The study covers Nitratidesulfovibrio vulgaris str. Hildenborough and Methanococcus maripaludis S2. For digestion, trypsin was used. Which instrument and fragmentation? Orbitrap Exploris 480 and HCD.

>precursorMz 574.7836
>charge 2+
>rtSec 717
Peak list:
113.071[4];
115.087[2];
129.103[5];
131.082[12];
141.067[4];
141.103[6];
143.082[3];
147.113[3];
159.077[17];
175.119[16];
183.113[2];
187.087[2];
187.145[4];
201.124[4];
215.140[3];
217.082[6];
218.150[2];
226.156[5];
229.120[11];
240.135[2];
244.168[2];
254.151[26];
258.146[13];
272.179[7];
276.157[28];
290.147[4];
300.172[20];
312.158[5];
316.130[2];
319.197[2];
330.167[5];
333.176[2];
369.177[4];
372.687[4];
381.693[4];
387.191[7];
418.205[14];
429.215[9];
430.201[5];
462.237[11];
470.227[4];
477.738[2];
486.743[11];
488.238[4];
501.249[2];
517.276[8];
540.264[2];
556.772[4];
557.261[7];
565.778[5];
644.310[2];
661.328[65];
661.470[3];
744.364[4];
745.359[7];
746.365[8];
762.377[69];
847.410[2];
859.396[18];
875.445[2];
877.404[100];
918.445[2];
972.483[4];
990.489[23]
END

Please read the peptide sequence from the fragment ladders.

Precursor neutral mass is 1147.553 Da (m/z 574.7836, charge state 2+).

y series | from C-terminus | start H2O + H+ (19.018):
y1 175.119: +156.101 = R
y2 290.147: +115.028 = D
y3 418.205: +128.058 = Q
y4 517.276: +99.071 = V
y6 661.328: +144.052 = a gap consistent with G + S
y7 762.377: +101.049 = T
y8 877.404: +115.027 = D
y9 990.489: +113.085 = L/I
Spacing between the final y ion and MH+: 158.07 = a gap consistent with A + S, or G + T

Start at 1.007 (a proton) and follow the b series from the N-terminus:
b2 159.077: +158.070 = a gap consistent with A + S, or G + T
b4 387.191: +228.114 = a gap consistent with D + L/I, or E + V
b5 488.238: +101.047 = T

The steps fix <gap 158.070>LDT<gap 144.052>VQDR, where a mass stands for residues that they leave open. Each L may be isoleucine.

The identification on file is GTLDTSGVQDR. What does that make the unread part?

158.070 Da is GT, whose residues add up to 158.069.
144.052 Da is SG, whose residues add up to 144.053.
The whole peptide comes to 1147.547 Da, against 1147.553 measured.

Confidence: 99%
Peak annotations: y(8) = 877.404; y(7) = 762.377; y(6) = 661.328; b(3)-18 = 254.151; y(9) = 990.489; y(8)-18 = 859.396; b(2) = 159.077; y(1) = 175.119; y(3) = 418.205; a(2) = 131.082; internal LD = 229.120; y(9)-18^2+ = 486.743; y(4) = 517.276; b(4) = 387.191; b(6)-18 = 557.261; internal DT = 217.082; internal TLD = 330.167; y(8)-18^2+ = 430.201; parent-18^2+ = 565.778; internal TLD-18 = 312.158; y(7)^2+ = 381.693; b(2)-18 = 141.067; internal TL-28 = 187.145; y(7)-18^2+ = 372.687; y(2) = 290.147; internal LD-28 = 201.124; b(5) = 488.238; b(5)-18 = 470.227; y(9)-18 = 972.483; b(4)-18 = 369.177; y(7)-18 = 744.364; internal TL = 215.140; a(3) = 244.168